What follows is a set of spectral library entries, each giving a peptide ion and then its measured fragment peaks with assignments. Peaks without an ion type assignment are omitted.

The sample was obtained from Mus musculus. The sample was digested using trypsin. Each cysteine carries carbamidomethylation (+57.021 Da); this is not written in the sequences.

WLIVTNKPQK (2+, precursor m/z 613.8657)
129.102 61 = y1-H2O
147.113 10 = y1
159.091 30 = Imm-W
201.123 8 = VT internal
226.118 15 = PQ internal
243.146 12 = NK internal
258.144 9 = y2-NH3
272.175 100 = a2
300.170 75 = b2
344.193 11 = TNK internal
372.224 41 = y3
413.255 13 = b3
464.284 10 = y8²⁺
500.319 9 = y4
605.358 7 = precursor-NH3²⁺
715.409 42 = y6
814.477 57 = y7
927.561 68 = y8
1040.640 13 = y9
Assignment confidence: confident, 99%

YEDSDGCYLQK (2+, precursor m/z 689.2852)
101.072 4 = Imm-Q
102.055 5 = Imm-E
129.102 9 = y1-H2O
130.086 5 = y1-NH3
136.076 100 = Imm-Y
147.113 9 = y1
242.150 3 = LQ internal
257.161 5 = y2-H2O
258.144 10 = y2-NH3
265.118 48 = a2
275.171 7 = y2
293.113 16 = b2
381.121 3 = GCY internal
388.255 8 = y3
408.140 5 = b3
551.319 6 = y4
768.371 9 = y6
883.398 5 = y7
970.432 6 = y8
971.427 7 = y8 iso1
1068.437 3 = y9-NH3
1085.456 14 = y9
1086.459 18 = y9 iso1
Assignment confidence: confident, 99%

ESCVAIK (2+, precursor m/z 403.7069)
102.055 18 = a1
129.102 100 = y1-H2O
130.086 56 = y1-NH3
133.043 26 = Imm-C(cam)
147.113 99 = y1
199.071 11 = b2-H2O
260.196 19 = y2
331.143 9 = CVA internal
331.234 46 = y3
359.101 22 = b3-H2O
430.304 17 = y4
458.171 8 = b4-H2O
590.334 13 = y5
677.375 11 = y6
Assignment confidence: confident, 99%

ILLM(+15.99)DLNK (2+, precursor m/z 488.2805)
129.102 13 = y1-H2O
147.113 6 = y1
199.180 100 = a2
227.175 26 = b2
261.155 6 = y2
374.242 4 = y3
376.153 4 = LM(+15.99)D internal
636.301 4 = y5
685.389 6 = y6-CH4SO
749.381 13 = y6
862.470 5 = y7
Assignment confidence: confident, 99%